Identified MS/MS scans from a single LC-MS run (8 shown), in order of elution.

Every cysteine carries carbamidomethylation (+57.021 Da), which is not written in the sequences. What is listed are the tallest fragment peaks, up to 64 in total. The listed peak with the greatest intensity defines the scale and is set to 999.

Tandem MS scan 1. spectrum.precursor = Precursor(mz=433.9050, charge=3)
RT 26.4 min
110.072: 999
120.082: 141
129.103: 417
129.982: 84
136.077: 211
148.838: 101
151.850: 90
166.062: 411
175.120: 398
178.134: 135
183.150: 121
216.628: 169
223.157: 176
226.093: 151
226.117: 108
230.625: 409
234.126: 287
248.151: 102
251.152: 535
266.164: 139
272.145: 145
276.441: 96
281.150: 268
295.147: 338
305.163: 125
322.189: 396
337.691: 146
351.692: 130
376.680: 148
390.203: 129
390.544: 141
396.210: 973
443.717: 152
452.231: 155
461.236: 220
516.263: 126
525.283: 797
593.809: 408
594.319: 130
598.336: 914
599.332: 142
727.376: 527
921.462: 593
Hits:
- LHKGHEYIFR: 99%
Fragment matches: {"immonium H": 110.072, "immonium F": 120.082, "immonium Y": 136.077, "y1": 175.120, "a2": 223.157, "b2": 251.152, "int HK": 266.164, "y2-NH3": 305.163, "y2": 322.189, "b6^2": 351.692, "y9^3": 396.210, "y7-H2O^2": 452.231, "y7^2": 461.236, "y8^2": 525.283, "y9^2": 593.809, "y4": 598.336, "y5": 727.376, "y7": 921.462}

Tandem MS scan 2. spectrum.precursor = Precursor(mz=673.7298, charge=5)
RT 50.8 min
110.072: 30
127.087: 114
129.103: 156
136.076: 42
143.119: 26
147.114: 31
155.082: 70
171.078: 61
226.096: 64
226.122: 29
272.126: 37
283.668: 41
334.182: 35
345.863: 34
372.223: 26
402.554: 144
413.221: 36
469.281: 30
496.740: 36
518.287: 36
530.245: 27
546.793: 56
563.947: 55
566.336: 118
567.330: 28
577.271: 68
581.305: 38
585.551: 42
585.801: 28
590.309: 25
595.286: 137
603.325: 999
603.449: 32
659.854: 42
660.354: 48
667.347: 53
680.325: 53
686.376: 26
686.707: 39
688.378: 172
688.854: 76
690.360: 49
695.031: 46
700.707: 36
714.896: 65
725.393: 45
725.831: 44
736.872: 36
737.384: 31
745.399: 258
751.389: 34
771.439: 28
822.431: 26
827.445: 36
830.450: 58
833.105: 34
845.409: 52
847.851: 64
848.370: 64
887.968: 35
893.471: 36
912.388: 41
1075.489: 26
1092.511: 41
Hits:
- [Acetyl]-TEKEPEVHVEDDEDELDTKLNYKPPPQK: 90%
Fragment matches: {"immonium H": 110.072, "y1-H2O": 129.103, "immonium Y": 136.076, "y1": 147.114, "y5^2": 283.668, "y3": 372.223, "y4": 469.281, "b8^2": 496.740, "b4": 530.245, "y5": 566.336, "y12^2": 714.896, "b12^2": 725.831, "y13^2": 771.439, "y14-NH3^2": 827.445, "b14^2": 847.851, "y15^2": 893.471, "b15^2": 912.388}

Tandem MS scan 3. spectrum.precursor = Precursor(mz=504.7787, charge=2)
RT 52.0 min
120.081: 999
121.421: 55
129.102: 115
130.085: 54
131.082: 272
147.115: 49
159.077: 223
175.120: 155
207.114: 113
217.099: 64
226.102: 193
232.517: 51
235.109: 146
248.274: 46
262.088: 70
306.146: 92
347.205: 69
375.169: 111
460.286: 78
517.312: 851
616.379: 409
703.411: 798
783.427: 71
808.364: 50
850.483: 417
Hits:
- SAFSVGLTAR: 99%
Fragment matches: {"immonium F": 120.081, "a2": 131.082, "b2": 159.077, "y1": 175.120, "int FS-CO": 207.114, "int FS-H2O": 217.099, "int FS": 235.109, "b3": 306.146, "y3": 347.205, "b4-H2O": 375.169, "y4": 460.286, "y5": 517.312, "y6": 616.379, "y7": 703.411, "y8": 850.483}

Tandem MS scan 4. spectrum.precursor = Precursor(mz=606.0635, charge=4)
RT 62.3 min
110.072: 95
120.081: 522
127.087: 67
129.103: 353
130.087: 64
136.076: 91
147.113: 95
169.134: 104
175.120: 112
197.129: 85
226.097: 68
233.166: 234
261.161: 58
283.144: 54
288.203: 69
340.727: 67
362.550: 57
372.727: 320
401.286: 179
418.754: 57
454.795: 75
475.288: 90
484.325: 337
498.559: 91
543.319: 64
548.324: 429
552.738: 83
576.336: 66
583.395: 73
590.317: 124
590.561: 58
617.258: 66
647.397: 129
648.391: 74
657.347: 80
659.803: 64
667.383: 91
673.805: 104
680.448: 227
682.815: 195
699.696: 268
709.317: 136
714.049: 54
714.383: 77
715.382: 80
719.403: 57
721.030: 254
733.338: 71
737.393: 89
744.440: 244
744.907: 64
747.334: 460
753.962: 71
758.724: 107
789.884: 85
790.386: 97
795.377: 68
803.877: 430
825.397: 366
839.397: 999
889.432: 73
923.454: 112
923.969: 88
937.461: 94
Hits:
- FLCEYSRRHDELAPVM[Oxidation]LLR: 99%
Fragment matches: {"immonium H": 110.072, "immonium F": 120.081, "immonium Y": 136.076, "int PV-CO": 169.134, "y1": 175.120, "int PV": 197.129, "a2": 233.166, "b2": 261.161, "y2": 288.203, "y6-CH4SO^2": 340.727, "y6^2": 372.727, "y3": 401.286, "y4-CH4SO": 484.325, "b11^3": 498.559, "y4": 548.324, "y5-CH4SO": 583.395, "y5": 647.397, "b10-H2O^2": 673.805, "y6-CH4SO": 680.448, "b10^2": 682.815, "y17^3": 721.030, "y6": 744.440, "b11^2": 747.334, "y18^3": 758.724, "b12^2": 803.877, "b13^2": 839.397, "b15^2": 937.461}

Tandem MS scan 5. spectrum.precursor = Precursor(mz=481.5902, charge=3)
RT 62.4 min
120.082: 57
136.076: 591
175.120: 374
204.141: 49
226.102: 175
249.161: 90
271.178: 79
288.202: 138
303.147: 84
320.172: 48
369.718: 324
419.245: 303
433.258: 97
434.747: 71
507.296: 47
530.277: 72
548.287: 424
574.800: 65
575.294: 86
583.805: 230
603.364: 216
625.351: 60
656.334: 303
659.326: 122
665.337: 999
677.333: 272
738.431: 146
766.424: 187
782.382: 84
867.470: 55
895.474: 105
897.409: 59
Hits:
- LYRLGYEEMLR: 99%
Fragment matches: {"immonium Y": 136.076, "y1": 175.120, "a2": 249.161, "y2-NH3": 271.178, "y2": 288.202, "int YR": 320.172, "y3": 419.245, "b3": 433.258, "y4-H2O": 530.277, "y4": 548.287, "y9-H2O^2": 574.800, "y9-NH3^2": 575.294, "y9^2": 583.805, "b5": 603.364, "y10-H2O^2": 656.334, "y5-H2O": 659.326, "y10^2": 665.337, "y5": 677.333, "a6": 738.431, "b6": 766.424, "a7": 867.470, "b7": 895.474, "y7": 897.409}

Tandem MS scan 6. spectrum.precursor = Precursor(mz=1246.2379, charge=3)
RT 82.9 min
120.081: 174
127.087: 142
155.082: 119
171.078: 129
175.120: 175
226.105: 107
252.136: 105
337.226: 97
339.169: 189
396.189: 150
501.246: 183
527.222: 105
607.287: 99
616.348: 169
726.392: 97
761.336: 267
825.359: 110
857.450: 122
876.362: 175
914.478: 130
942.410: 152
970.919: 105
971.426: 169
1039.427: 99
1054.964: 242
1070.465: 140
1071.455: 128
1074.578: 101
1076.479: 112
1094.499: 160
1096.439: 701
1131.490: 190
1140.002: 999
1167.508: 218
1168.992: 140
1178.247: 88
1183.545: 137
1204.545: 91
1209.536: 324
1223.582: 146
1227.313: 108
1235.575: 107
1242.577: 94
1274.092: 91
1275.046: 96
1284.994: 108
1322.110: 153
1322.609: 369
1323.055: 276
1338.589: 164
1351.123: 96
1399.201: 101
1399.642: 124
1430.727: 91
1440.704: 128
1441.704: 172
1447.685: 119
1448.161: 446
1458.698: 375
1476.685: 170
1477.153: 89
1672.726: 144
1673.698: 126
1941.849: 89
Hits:
- GSQGSQGPSGPPGPPGLP[Oxidation]GPAGPNGGGYEIGYDMEYYR: 90%
Fragment matches: {"int GP-CO": 127.087, "int GP": 155.082, "int P[Oxidation]G": 171.078, "y1": 175.120, "int GPP": 252.136, "int PSGP": 339.169, "int P[Oxidation]GPAG": 396.189, "y3": 501.246, "b6-H2O": 527.222, "y5": 761.336, "b10-H2O": 825.359, "y6": 876.362, "y16^2": 942.410, "y17^2": 970.919, "y17^2 13C": 971.426, "y7": 1039.427, "y19^2": 1054.964, "b13-H2O": 1076.479, "b13": 1094.499, "y8": 1096.439, "y21-NH3^2": 1131.490, "y21^2": 1140.002, "y9": 1209.536, "y25^2": 1322.110, "y25^2 13C": 1322.609, "y10": 1338.589, "b17-H2O": 1440.704, "b17-NH3": 1441.704, "y28^2": 1447.685, "b17": 1458.698, "y14": 1672.726}

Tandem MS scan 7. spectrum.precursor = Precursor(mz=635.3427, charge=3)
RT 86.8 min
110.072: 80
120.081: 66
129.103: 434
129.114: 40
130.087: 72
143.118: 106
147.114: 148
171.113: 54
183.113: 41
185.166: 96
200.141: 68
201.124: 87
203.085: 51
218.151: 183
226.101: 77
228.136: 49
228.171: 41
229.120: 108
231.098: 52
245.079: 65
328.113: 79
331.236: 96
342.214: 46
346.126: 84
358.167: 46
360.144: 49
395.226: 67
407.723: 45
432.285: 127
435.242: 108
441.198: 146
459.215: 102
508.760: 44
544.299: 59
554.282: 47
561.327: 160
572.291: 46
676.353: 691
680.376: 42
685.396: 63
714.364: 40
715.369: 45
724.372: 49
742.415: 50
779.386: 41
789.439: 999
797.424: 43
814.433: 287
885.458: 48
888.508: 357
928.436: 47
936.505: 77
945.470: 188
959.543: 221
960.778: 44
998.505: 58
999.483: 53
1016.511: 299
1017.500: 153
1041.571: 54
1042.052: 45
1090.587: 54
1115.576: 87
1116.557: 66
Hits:
- VKNLTEEMAVLDETIAK: 99%
Fragment matches: {"y1-H2O": 129.103, "y1-NH3": 130.087, "int AV-CO": 143.118, "y1": 147.114, "int AV": 171.113, "y2-H2O": 200.141, "y2-NH3": 201.124, "int MA": 203.085, "y2": 218.151, "int NL": 228.136, "b2": 228.171, "int LD": 229.120, "int TE": 231.098, "int DE": 245.079, "int DET-H2O": 328.113, "y3": 331.236, "b3": 342.214, "int DET": 346.126, "int TEE": 360.144, "y7^2": 395.226, "b7^2": 407.723, "y4": 432.285, "b9^2": 508.760, "y5-NH3": 544.299, "y5": 561.327, "y6": 676.353, "b6": 685.396, "y7": 789.439, "b7": 814.433, "y8": 888.508, "b8-NH3": 928.436, "b8": 945.470, "y9": 959.543, "b9-H2O": 998.505, "b9-NH3": 999.483, "b9": 1016.511, "y10": 1090.587, "b10": 1115.576}

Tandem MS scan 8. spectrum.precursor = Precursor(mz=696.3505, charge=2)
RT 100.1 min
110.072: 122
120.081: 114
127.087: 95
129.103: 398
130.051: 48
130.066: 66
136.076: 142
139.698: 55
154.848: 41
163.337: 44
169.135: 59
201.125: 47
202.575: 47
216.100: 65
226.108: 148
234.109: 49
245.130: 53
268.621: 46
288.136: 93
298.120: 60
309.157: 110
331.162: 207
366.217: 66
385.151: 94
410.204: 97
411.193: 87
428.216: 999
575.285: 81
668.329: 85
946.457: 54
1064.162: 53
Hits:
- EWSLTSIFPPNT: 90%
Fragment matches: {"immonium F": 120.081, "int SL": 201.125, "y2-H2O": 216.100, "y2": 234.109, "int FP": 245.130, "a2": 288.136, "b2-H2O": 298.120, "int PPN": 309.157, "y3": 331.162, "b3-H2O": 385.151, "y4-H2O": 410.204, "y4-NH3": 411.193, "y4": 428.216, "y5": 575.285, "b8-H2O": 946.457}

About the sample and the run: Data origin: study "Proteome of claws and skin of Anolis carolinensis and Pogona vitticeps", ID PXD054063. Species in the dataset: Anolis carolinensis and Pogona vitticeps. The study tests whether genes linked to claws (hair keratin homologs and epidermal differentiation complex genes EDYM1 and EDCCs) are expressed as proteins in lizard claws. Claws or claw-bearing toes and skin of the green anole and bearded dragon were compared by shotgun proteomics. Proteins were proteolysed with trypsin. The measurements used Orbitrap Exploris 480 as the mass spectrometer and HCD for fragmentation.